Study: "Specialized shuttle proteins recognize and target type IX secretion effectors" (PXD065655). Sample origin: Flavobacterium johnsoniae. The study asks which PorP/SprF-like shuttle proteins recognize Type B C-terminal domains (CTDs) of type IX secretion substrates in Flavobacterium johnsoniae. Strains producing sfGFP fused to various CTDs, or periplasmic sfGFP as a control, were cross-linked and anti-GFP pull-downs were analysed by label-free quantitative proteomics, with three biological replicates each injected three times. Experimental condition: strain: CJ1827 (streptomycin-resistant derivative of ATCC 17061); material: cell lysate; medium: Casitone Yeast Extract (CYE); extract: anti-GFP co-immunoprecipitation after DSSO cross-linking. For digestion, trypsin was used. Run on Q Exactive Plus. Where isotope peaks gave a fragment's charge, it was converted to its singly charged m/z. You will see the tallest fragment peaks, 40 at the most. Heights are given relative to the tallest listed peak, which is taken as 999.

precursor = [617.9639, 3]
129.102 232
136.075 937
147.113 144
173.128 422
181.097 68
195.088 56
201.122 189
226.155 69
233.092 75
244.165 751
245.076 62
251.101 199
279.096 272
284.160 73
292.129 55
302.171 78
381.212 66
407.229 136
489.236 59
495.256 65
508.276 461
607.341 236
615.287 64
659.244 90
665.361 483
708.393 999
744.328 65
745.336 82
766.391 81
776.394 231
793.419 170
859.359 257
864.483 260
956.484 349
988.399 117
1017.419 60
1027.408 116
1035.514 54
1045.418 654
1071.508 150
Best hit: SIGHGYEDEGVTVTYPK (confidence 99%)
Modifications: none
Cleavages seen: 12 of 16
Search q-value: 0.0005
Protein match: Peptidase family M1 (SAMN05444388_101750, A0A1M5H924)
Protein positions: 253-269
Peptide ends: one end was not made by the enzyme
Identified fragments:
ion	m/z
y1-H2O	129.102
imm Y	136.075
y1	147.113
a2	173.128
internal GH	195.088
b2	201.122
y2-H2O	226.155
y2	244.165
internal ED	245.076
internal TVT-H2O	284.160
internal TVT	302.171
y3	407.229
y4	508.276
y5	607.341
b6	615.287
y6	708.393
b7	744.328
b8	859.359
y8	864.483
b9	988.399
a10	1017.419
b10-H2O	1027.408
b10	1045.418